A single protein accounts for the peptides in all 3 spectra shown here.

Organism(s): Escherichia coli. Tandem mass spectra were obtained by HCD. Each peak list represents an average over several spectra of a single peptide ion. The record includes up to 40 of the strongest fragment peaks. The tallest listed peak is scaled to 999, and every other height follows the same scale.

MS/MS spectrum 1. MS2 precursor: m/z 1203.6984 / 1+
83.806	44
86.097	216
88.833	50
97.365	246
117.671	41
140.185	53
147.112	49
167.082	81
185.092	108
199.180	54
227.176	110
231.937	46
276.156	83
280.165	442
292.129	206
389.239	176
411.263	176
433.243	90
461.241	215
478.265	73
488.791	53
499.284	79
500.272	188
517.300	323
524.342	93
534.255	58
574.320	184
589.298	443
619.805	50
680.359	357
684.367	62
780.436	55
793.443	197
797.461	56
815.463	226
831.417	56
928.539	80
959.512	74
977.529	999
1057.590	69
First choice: LLPSLYQLEK
How sure: 99%
Lower-ranked matches: none close
Fragment annotation: Imm-L/I = 86.097, y1 = 147.112, int PS-H2O = 167.082, int PS = 185.092, a2 = 199.180, b2 = 227.176, y2 = 276.156, int YQ = 292.129, y3 = 389.239, b4 = 411.263, int PSLY = 461.241, y4-H2O = 499.284, y4 = 517.300, b5 = 524.342, int YQLE = 534.255, int PSLYQ = 589.298, y5 = 680.359, y6 = 793.443, b7-H2O = 797.461, b7 = 815.463, b8 = 928.539, y8-H2O = 959.512, y8 = 977.529, b9 = 1057.590

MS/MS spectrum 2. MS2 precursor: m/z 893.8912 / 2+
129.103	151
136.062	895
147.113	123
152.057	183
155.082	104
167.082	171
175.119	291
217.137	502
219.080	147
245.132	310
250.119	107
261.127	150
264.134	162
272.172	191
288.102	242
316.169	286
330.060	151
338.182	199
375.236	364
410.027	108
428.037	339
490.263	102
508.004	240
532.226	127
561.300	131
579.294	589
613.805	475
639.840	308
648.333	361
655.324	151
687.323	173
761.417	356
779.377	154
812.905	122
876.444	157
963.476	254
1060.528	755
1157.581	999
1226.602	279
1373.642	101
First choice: MIAM[Oxidation]S[Phospho]PPSDLSADSIR
How sure: 99%
Lower-ranked matches: none close
Fragment annotation: y1 = 175.119, a2 = 217.137, int AM[Oxidation] = 219.080, b2 = 245.132, b3 = 316.169, y3 = 375.236, y4 = 490.263, b5-H3PO4 = 532.226, y5 = 561.300, y11(2+) = 579.294, y12-H3PO4(2+) = 613.805, y6 = 648.333, y13-H3PO4(2+) = 687.323, y7 = 761.417, y15-H3PO4(2+) = 779.377, y8 = 876.444, y9 = 963.476, y10 = 1060.528, y11 = 1157.581, y12-H3PO4 = 1226.602, y13-H3PO4 = 1373.642

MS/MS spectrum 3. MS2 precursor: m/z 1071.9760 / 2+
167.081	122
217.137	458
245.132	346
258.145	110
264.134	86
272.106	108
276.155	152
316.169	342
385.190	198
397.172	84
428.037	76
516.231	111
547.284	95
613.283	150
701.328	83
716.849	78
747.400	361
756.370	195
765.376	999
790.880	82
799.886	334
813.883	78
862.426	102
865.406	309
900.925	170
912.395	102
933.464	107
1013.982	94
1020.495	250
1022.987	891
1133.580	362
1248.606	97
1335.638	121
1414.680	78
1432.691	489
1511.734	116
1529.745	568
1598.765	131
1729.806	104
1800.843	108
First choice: MIAMS[Phospho]PPSDLSADSIRDEK
How sure: 99%
Lower-ranked matches: none close
Fragment annotation: a2 = 217.137, b2 = 245.132, y2-H2O = 258.145, y2 = 276.155, b3 = 316.169, int PPSD = 397.172, b5-H3PO4 = 516.231, y4 = 547.284, b6-H3PO4 = 613.283, y13(2+) = 716.849, y6 = 747.400, y14-H2O(2+) = 756.370, y14(2+) = 765.376, y15-H3PO4(2+) = 799.886, y7 = 862.426, y16-H3PO4(2+) = 865.406, y17-H3PO4(2+) = 900.925, b9-H3PO4 = 912.395, y8 = 933.464, y9 = 1020.495, p-H3PO4(2+) = 1022.987, y10 = 1133.580, y11 = 1248.606, y12 = 1335.638, y13-H2O = 1414.680, y13 = 1432.691, y14-H2O = 1511.734, y14 = 1529.745, y15-H3PO4 = 1598.765, y16-H3PO4 = 1729.806, y17-H3PO4 = 1800.843

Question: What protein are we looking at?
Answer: Glucose-6-phosphate 1-dehydrogenase (zwf, P0AC53).

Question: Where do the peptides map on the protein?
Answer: LLPSLYQLEK (26-35), MIAMSPPSDLSADSIR (246-261), MIAMSPPSDLSADSIRDEK (246-264).

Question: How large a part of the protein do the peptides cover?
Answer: They cover 6% of the protein, 29 of its 491 residues.